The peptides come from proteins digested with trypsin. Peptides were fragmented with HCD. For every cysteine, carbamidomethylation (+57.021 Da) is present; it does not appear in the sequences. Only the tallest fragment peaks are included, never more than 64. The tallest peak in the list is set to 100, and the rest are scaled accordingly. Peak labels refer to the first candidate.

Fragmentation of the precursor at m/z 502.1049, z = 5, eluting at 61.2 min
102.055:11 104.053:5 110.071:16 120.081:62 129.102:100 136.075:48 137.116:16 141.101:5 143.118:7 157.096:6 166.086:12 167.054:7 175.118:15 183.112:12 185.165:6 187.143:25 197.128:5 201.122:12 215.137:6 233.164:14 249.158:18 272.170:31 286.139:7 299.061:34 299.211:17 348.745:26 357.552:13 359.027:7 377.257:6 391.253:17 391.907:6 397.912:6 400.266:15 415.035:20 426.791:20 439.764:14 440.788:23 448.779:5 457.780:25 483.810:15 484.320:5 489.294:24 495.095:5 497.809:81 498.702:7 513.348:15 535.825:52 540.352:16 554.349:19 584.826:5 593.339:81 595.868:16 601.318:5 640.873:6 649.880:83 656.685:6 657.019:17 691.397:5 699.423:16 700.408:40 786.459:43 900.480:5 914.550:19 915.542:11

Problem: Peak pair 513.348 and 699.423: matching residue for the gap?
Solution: A gap of 186.075 fits tryptophan (W), residue mass 186.079.

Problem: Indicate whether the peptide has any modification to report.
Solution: No, none.

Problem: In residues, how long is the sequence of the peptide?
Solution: Peptide length = 23 residues.

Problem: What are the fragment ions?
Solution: 175.12: y1 +R | 272.17: y2 +P | 400.27: y3 +K | 513.35: y4 +L | 699.42: y5 +W | 786.46: y6 +S | 914.55: y7 +K | 457.78: y7^2 | 535.83: y9^2 +GV | 357.55: y9^3 | 593.34: y10^2 +D | 649.88: y11^2 +L | 700.41: y12^2 +T | 391.25: b8^2 | 440.79: b9^2 +V | 497.81: b10^2 +N | 554.35: b11^2 +L | 448.78: y7-H2O^2 | 584.83: y10-NH3^2 | 640.87: y11-H2O^2 | 691.40: y12-H2O^2 | 489.29: b10-NH3^2 | 595.87: b12-H2O^2 | 498.70: precursor-NH3^5 | 129.10: VG-CO internal | 157.10: VG internal | 187.14: LT-CO internal | 197.13: LT-H2O internal | 215.14: LT internal | 286.14: LDG internal

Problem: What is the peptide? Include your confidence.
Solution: RGKLGLVGVNLTLDGVKSWLKPR [almost certain]

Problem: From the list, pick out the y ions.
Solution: y1, y2, y3, y4, y5, y6, y7, y9, y10, y11 and y12.